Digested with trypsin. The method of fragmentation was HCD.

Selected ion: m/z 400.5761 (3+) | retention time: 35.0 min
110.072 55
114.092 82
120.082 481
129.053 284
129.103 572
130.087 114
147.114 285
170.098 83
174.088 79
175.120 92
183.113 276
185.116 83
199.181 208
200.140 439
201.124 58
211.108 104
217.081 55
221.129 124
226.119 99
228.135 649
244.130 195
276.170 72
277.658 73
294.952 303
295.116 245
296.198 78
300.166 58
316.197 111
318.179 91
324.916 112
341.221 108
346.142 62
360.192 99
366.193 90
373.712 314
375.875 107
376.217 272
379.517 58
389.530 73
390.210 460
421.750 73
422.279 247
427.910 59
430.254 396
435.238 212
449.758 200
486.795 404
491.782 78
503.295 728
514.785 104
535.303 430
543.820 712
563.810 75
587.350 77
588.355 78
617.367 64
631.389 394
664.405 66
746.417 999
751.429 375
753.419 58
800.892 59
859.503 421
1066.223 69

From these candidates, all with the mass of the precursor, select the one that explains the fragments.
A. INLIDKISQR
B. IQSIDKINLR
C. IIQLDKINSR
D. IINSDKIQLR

A
Matched b and y ions stand at 13 for A, 2 for B, 3 for C and 5 for D.

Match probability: 99%
Fragment assignments:
- y(6), 746.42
- y(4), 503.30
- y(9)++, 543.82
- b(2), 228.14
- y(3), 390.21
- a(2), 200.14
- y(9)-NH3++, 535.30
- y(7), 859.50
- y(8)++, 486.80
- y(7)++, 430.25
- y(5), 631.39
- y(6)++, 373.71
- internal-IS-H2O, 183.11
- internal-DK, 244.13
- y(5)++, 316.20
- b(3), 341.22
- b(2)-NH3, 211.11
- y(1), 175.12
- internal-IS, 201.12